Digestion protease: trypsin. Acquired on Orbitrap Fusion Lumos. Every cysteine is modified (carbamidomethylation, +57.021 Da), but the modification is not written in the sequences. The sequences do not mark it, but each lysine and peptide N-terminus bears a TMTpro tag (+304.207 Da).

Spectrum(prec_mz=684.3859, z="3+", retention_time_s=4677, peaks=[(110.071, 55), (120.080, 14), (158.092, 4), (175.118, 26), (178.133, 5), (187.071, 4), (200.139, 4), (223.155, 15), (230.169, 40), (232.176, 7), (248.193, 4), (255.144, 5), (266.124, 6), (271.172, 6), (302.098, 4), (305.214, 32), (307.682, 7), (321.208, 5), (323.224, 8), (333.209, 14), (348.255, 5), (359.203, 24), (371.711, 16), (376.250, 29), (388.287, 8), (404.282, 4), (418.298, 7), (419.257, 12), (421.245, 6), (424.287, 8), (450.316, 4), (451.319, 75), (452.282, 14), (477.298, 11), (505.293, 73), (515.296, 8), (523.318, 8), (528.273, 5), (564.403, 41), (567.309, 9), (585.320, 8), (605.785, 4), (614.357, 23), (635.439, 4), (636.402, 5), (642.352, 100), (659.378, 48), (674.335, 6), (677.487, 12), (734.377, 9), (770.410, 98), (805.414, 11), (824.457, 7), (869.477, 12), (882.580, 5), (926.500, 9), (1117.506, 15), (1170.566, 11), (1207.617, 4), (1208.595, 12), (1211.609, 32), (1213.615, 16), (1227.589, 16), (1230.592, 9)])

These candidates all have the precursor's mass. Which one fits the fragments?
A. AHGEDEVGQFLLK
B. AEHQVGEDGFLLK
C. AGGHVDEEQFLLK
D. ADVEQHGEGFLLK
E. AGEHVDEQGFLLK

Candidate B: AEHQVGEDGFLLK.

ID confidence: high
Interpreted peaks:
y1 +K 451.319
y2 +L 564.403
y3 +L 677.487
b1 +A 376.250
b2 +E 505.293
b3 +H 642.352
b4 +Q 770.410
b5 +V 869.477
b6 +G 926.500
b7++ +E 528.273
b8 +D 1170.566
b9 +G 1227.589
b9-NH3++ 605.785
a1 348.255
a2 477.298
a3 614.357
int GE 187.071
int HQ 266.124
int GED 302.098
imm. H 110.071
imm. F 120.080
tag ion 305.214